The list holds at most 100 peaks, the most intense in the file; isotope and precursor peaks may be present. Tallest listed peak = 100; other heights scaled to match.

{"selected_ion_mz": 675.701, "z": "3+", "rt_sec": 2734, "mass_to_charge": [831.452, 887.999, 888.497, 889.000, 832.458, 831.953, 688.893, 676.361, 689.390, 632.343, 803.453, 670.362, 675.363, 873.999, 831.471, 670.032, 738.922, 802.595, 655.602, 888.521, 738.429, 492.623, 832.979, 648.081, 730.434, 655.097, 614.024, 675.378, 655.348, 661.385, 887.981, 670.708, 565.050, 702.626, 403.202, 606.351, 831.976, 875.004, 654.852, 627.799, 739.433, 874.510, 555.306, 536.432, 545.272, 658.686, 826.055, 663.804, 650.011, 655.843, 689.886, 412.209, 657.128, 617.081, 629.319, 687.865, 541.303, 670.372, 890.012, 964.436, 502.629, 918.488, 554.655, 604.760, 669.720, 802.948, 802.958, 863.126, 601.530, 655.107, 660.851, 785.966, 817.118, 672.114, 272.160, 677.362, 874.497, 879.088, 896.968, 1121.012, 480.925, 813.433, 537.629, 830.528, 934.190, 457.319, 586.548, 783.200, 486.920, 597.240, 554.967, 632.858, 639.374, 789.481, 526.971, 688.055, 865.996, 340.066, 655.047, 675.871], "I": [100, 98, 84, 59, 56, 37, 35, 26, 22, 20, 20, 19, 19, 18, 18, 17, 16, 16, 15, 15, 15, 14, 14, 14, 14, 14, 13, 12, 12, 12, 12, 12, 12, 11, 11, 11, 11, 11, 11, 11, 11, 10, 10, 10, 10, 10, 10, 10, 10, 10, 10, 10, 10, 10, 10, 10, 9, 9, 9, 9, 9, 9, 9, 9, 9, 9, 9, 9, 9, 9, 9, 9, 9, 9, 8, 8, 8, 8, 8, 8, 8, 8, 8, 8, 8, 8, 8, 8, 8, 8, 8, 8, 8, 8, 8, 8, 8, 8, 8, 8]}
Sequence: APLAKVIHDNFGIVEGLMT
Confidence: 0.90
Other contenders: none
Molecular formula: C92H149N23O26S
Theoretical neutral mass: 2024.0765 Da
Cleavages seen: 7 of 18
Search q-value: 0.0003
Order taken from the database: A1-H8, D9-G12, M18-T19
Fragment assignments:
403.202  y(4)-18
632.343  b(12)^2
670.032  precursor-17^3
670.362  precursor-17^3 M+1
670.372  precursor-17^3 M+1
670.708  precursor-17^3 M+2
688.893  b(13)^2
689.390  b(13)^2 M+1
689.886  b(13)^2 M+2
738.429  b(14)^2
802.948  b(15)^2
830.528  b(8)
831.452  b(16)^2
831.953  b(16)^2 M+1
832.458  b(16)^2 M+2
887.999  b(17)^2
888.497  b(17)^2 M+1
889.000  b(17)^2 M+2

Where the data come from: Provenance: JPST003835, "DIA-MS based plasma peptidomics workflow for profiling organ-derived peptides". The sample was taken from Mus musculus. Sample conditions: material: muscle; extract: endogenous peptide extract. Enzyme field: none; sample not digested. The instrument used was timsTOF HT.